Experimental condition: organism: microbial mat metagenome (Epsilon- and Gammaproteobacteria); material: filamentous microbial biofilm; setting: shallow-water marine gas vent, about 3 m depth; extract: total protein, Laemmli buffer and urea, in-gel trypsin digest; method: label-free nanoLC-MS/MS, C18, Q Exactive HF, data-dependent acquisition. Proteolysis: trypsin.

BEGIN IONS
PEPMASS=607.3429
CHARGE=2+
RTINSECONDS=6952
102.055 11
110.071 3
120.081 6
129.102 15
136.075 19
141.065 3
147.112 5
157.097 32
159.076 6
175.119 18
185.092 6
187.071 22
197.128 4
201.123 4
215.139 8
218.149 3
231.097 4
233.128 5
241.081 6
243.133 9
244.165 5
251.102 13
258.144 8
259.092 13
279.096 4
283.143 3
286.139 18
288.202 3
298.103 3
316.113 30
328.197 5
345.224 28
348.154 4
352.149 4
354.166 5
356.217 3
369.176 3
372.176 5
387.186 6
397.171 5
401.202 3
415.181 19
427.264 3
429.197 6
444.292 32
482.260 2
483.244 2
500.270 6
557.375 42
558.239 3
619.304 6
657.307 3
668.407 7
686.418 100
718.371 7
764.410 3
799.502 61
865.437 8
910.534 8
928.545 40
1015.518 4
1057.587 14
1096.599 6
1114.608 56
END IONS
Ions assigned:
y1 +R	175.12
y2 +I	288.20
y3 +G	345.22
y4 +V	444.29
y5 +I	557.38
y6 +E	686.42
y7 +I	799.50
y8 +E	928.55
y9 +E	1057.59
y10 +G	1114.61
b2 +VG	157.10
b3 +E	286.14
b4 +E	415.18
b6 +IE	657.31
y3-NH3	328.20
y4-NH3	427.26
y6-H2O	668.41
y8-H2O	910.53
y10-H2O	1096.60
b4-H2O	397.17
a2	129.10
a3	258.14
a4	387.19
internal GE-CO	159.08
internal GE	187.07
internal EI-CO	215.14
internal EE-CO	231.10
internal EE-H2O	241.08
internal EI	243.13
internal EE	259.09
internal GEE-H2O	298.10
internal GEE	316.11
internal EEI-H2O	354.17
internal IEI	356.22
internal EEI	372.18
internal GEEI	429.20
imm E	102.06
Best candidate: VGEEIEIVGIR
Probability: 85%
Other possibilities: VGEELEIVGIR - 15%
The sequence fits with Ile and with Leu.
Modified residues: none | Molecular formula: C53H92N14O18 | Error: -0.1 ppm | Share of listed intensity explained: 83% | Bonds covered: 10 of 10